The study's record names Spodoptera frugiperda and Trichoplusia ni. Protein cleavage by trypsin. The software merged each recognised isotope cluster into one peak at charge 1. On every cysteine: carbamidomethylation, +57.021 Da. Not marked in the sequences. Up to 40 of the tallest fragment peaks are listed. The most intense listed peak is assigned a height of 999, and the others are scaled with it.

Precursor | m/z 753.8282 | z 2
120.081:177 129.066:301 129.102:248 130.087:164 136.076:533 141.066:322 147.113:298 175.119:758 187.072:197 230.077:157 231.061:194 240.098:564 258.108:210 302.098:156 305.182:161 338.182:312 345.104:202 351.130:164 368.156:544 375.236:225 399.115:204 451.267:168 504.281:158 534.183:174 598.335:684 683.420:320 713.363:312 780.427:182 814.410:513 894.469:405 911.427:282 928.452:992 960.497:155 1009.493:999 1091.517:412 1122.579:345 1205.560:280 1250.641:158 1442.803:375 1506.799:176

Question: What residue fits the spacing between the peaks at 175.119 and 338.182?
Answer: The residue mass of tyrosine (Y) is 163.063, which matches the gap of 163.063.

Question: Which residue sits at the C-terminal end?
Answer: Arginine, symbol R.

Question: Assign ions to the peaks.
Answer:
  120.081 imm F
  136.076 imm Y
  175.119 y1
  187.072 b2
  230.077 internal-DN
  231.061 internal-N[Deamidated]D
  302.098 b3
  338.182 y2
  345.104 internal-N[Deamidated]DN
  399.115 b4-NH3
  451.267 y3
  598.335 y4
  713.363 y5
  814.410 y6
  911.427 y7-NH3
  928.452 y7
  1091.517 y8
  1205.560 y9

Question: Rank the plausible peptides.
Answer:
1) AN[Deamidated]DNYNTDFIYR, 98%

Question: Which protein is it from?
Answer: ATP-dependent 6-phosphofructokinase (LOC118270306, A0A2H1W9K4, Spodoptera frugiperda), residues 640 to 651.

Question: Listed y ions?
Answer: y1, y2, y3, y4, y5, y6, y7, y8 and y9.

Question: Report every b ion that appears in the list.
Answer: b2 and b3.

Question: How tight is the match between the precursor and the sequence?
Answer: Taking 753.8284 as the calculated m/z, the error equals -0.3 ppm.